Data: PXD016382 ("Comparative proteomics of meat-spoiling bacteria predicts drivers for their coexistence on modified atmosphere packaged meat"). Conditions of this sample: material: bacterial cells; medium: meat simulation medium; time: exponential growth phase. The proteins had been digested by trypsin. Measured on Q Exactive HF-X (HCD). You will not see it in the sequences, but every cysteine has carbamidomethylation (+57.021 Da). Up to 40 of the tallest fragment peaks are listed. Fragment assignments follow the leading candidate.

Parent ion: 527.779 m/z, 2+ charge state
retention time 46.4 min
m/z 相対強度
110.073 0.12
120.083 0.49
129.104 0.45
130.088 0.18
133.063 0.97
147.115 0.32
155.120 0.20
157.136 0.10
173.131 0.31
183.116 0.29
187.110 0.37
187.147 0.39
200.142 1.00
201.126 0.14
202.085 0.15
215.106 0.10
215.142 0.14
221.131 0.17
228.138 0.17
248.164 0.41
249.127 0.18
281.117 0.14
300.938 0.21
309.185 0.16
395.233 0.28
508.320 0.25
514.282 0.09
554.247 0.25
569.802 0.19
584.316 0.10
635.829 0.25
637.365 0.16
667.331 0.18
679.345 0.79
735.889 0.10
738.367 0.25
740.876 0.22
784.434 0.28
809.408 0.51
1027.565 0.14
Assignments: 110.073 [Imm-H], 133.063 [y1], 187.110 [a2], 215.106 [b2], 228.138 [y2-H2O], 554.247 [b5], 667.331 [b6], 738.367 [b7], 809.408 [b8]
Leading candidate: DVAMHIAAIN
ID confidence: 99%
Next best: nothing close
Mods: none
Molecular formula: C45H75N13O14S
Calculated mass: 1053.5277 Da
Matched intensity: 26%
Measured neutral mass: 1053.543 Da
Cleavage: one end was not made by the enzyme